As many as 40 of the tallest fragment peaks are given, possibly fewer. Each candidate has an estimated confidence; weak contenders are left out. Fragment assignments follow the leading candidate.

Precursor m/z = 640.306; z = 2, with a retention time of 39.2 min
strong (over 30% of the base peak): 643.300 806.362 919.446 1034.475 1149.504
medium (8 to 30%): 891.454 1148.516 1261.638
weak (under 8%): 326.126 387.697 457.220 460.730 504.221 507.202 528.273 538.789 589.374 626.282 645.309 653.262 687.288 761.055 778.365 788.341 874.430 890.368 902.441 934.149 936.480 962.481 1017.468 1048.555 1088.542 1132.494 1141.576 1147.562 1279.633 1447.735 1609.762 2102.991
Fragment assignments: 507.202: internal DYID, 528.273: b4, 643.300: b5, 778.365: a6, 806.362: b6, 891.454: a7, 919.446: b7, 1034.475: b8, 1148.516: b9
What it could be:
#1 RELEDYIDNL	99%
Modified residues: none
Molecular formula: C55H86N14O21
Monoisotopic mass: 1278.6092 Da
Intensity explained: 72%
Bond coverage: 6 of 9
Precursor neutral mass: 1278.597 Da
Residues whose order the peaks leave open: R1-E4

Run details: Organism of origin: Homo sapiens. Sample conditions: material: pleural effusion cells; clinical group: epithelioid malignant pleural mesothelioma; extract: HLA class I peptides (W6/32 immunoprecipitation). The peptides under study were measured in the absence of a protease digestion step. Spectra were acquired on Bruker Daltonics timsTOF series.